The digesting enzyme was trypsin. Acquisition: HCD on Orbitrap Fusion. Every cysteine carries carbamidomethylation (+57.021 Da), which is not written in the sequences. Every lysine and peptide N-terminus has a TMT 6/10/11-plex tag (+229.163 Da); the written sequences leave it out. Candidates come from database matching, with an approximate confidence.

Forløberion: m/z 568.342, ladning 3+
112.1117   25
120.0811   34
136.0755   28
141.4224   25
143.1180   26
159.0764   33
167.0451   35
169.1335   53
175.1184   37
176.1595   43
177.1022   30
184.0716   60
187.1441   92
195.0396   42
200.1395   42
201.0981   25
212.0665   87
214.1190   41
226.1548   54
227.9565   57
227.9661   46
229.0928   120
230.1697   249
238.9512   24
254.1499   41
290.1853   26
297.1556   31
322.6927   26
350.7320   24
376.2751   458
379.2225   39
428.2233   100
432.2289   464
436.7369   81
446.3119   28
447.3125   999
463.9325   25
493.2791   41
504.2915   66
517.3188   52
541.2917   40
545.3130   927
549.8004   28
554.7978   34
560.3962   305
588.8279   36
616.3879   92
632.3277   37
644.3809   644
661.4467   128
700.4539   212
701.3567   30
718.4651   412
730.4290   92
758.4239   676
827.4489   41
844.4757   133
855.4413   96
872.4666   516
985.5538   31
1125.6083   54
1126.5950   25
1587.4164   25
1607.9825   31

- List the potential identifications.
  SDLVNNLGTIAK
How sure: confident

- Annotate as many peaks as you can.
  internal-GT at 159.0764, internal-NN-CO at 201.0981, internal-VN at 214.1190, internal-NN at 229.0928, cleaved tag at 230.1697, y5-H2O^2 at 350.7320, y1 at 376.2751, b2 at 432.2289, y2 at 447.3125, a3 at 517.3188, b3 at 545.3130, y3 at 560.3962, a4 at 616.3879, b4 at 644.3809, y4 at 661.4467, y5-H2O at 700.4539, y5 at 718.4651, a5 at 730.4290, b5 at 758.4239, a6 at 844.4757, b6-NH3 at 855.4413, b6 at 872.4666, b7 at 985.5538, b9-H2O at 1125.6083, b9-NH3 at 1126.5950

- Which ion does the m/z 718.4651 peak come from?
  The ion y5 accounts for m/z 718.4651: the last 5 residues (GTIAK), charge 1+.

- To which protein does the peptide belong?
  Heat shock protein 83 (Hsp83, P02828), residues 89 to 100.

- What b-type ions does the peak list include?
  b2, b3, b4, b5, b6 and b7.

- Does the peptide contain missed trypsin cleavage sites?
  Missed cleavages: none.